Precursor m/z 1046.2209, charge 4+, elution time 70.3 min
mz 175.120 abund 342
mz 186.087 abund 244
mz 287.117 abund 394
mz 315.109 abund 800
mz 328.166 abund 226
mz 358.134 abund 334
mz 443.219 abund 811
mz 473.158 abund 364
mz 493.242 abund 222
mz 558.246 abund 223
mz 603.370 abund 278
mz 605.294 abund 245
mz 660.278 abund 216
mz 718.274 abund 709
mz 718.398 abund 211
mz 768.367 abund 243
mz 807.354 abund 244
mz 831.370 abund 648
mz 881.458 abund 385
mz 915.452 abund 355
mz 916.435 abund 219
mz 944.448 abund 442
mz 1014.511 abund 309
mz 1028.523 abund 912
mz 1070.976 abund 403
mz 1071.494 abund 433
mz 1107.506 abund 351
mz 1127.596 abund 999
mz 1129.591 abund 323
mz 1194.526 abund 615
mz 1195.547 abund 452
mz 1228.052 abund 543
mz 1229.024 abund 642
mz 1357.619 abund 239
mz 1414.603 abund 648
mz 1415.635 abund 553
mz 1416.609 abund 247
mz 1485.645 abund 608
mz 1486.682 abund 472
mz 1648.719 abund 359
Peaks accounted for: 175.120 y1 | 443.219 y3 | 558.246 y4 | 718.274 y5 | 831.370 y6 | 944.448 y7 | 1107.506 y8 | 1194.526 y9 | 1357.619 y10 | 1414.603 y11 | 1485.645 y12 | 1648.719 y13 | 1070.976 y17^2 | 1228.052 y20^2 | 603.370 b6 | 718.398 b7 | 881.458 b8 | 1028.523 b9 | 1127.596 b10 | 186.087 int(GQ) | 358.134 int(N[Deamidated]GGQ) | 493.242 int(PTFF) | 660.278 int(PGC[Carbamidomethyl]PTF)
Potential peptides:
- IPVGHVDYFVN[Deamidated]GGQDQPGC[Carbamidomethyl]PTFFYAGYSYLIC[Carbamidomethyl]DHMR, probability 55%
- IPVGHVDYFVNGGQDQPGC[Carbamidomethyl]PTFFYAGYSYLIC[Carbamidomethyl]DHMR with an M+1 precursor, probability 15%
- IPVGHVDYFVNGGQ[Deamidated]DQPGC[Carbamidomethyl]PTFFYAGYSYLIC[Carbamidomethyl]DHMR, probability 10%
- IPVGHVDYFVNGGQDQ[Deamidated]PGC[Carbamidomethyl]PTFFYAGYSYLIC[Carbamidomethyl]DHMR, probability 5%
Source protein: Phospholipase A1 member A (PLA1A, Q53H76)

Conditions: The biological source of the sample is Homo sapiens. Sample details: material: seminal plasma; clinical group: healthy normozoospermic fertile. The sample was digested using trypsin. What were the spectra measured on? Q Exactive HF.